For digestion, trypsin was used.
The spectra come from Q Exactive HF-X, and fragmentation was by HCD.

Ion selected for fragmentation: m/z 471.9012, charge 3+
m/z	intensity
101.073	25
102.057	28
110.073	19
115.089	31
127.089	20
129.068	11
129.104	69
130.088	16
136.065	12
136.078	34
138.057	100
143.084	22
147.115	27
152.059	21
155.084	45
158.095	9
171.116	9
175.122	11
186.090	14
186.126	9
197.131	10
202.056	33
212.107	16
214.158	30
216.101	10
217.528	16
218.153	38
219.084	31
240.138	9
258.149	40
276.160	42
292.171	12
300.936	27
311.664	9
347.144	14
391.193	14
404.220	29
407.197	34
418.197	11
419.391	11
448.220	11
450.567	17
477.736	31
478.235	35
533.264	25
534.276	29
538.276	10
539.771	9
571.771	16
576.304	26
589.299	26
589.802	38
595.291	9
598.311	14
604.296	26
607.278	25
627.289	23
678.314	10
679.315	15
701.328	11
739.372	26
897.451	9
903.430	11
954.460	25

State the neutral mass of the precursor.
1412.682 Da = 3 × (m/z − 1.00728).

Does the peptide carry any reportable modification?
Yes, list oxidation on M2.

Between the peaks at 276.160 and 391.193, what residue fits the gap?
The spacing of 115.033 matches aspartate (D), whose residue mass is 115.027.

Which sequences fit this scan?
* AM(+15.99)QISQYGKDEK	99%

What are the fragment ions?
101.073 = Imm-Q | 102.057 = Imm-E | 129.104 = y1-H2O | 130.088 = y1-NH3 | 136.078 = Imm-Y | 147.115 = y1 | 155.084 = b2-CH4SO | 219.084 = b2 | 258.149 = y2-H2O | 276.160 = y2 | 347.144 = b3 | 391.193 = y3 | 448.220 = y11^3 | 450.567 = precursor-CH4SO^3 | 477.736 = y8^2 | 478.235 = y8^2+i | 534.276 = y9^2 | 576.304 = y5 | 589.299 = y10-H2O^2 | 589.802 = y10-NH3^2 | 598.311 = y10^2 | 739.372 = y6 | 954.460 = y8